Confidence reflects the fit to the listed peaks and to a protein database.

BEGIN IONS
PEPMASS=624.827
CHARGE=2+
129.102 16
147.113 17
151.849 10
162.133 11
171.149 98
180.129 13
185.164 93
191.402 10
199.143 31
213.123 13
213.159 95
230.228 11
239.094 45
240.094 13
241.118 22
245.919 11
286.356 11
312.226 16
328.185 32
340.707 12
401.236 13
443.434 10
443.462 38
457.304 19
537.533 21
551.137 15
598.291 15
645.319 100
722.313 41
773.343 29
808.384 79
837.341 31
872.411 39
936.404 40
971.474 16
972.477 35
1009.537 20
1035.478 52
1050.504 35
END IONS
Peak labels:
y_1-H2O 129.102
y_1 147.113
a_2 171.149
b_2 199.143
b_3 328.185
y_7 645.319
y_8 808.384
y_10 1050.504
Candidate: VVEIYGPEASGK
Estimated confidence: good
Calculated monoisotopic mass: 1247.6398 Da; Explained intensity: 33%; Neutral mass: 1247.639 Da; Residues the ladder does not order: G6-G11

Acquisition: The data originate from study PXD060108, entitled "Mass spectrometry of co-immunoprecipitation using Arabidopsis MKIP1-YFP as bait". Taxonomy: Arabidopsis thaliana. The sample: strain: Col-0; extract: anti-YFP co-immunoprecipitate. Protease: trypsin. Note that the instrument was Q Exactive. The peak lists were processed by MaxQuant, which moves fragments of known charge to their 1+ m/z.